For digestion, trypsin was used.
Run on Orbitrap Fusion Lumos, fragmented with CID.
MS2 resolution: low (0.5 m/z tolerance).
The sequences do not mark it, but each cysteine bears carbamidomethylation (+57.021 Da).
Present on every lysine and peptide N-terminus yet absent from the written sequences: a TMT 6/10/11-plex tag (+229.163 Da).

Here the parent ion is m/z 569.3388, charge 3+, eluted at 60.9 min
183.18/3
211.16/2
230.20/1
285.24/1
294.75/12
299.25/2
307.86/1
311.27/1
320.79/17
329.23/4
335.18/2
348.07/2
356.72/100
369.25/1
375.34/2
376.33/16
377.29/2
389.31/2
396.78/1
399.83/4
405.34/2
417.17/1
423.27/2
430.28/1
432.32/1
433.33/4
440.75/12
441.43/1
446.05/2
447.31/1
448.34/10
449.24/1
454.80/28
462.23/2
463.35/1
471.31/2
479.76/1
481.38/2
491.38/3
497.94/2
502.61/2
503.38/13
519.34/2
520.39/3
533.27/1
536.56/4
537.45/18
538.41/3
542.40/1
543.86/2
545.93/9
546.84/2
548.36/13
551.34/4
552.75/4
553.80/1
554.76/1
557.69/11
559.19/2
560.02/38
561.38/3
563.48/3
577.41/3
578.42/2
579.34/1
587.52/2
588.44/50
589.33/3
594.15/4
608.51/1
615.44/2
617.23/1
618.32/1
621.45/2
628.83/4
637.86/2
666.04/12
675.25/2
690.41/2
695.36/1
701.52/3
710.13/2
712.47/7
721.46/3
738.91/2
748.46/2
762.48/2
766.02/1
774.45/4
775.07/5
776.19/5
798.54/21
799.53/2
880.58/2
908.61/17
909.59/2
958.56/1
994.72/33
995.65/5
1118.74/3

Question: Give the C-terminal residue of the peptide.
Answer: That is lysine (K).

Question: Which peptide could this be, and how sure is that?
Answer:
#1 RPNDPVPIPDK (near certain)

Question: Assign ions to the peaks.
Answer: 356.72 (b4 2+), 588.44 (y3), 560.02 (b8 2+), 994.72 (y7), 454.80 (b6 2+), 798.54 (y5), 908.61 (b6), 376.33 (y1), 503.38 (b7 2+), 666.04 (b10 2+), 294.75 (y3 2+), 440.75 (y6-NH3 2+ or y6-H2O 2+), 712.47 (b4), 995.65 (y7 iso1), 399.83 (y5 2+), 1118.74 (b8), 589.33 (y3 iso1), 491.38 (y2), 701.52 (y4), 405.34 (b5 2+), 299.25 (b3 2+), 799.53 (y5 iso1), 377.29 (y1 iso1), 909.59 (b6 iso1)

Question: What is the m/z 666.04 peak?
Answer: The annotation at m/z 666.04 is b10 2+, which stands for the first 10 residues (RPNDPVPIPD), charge 2+.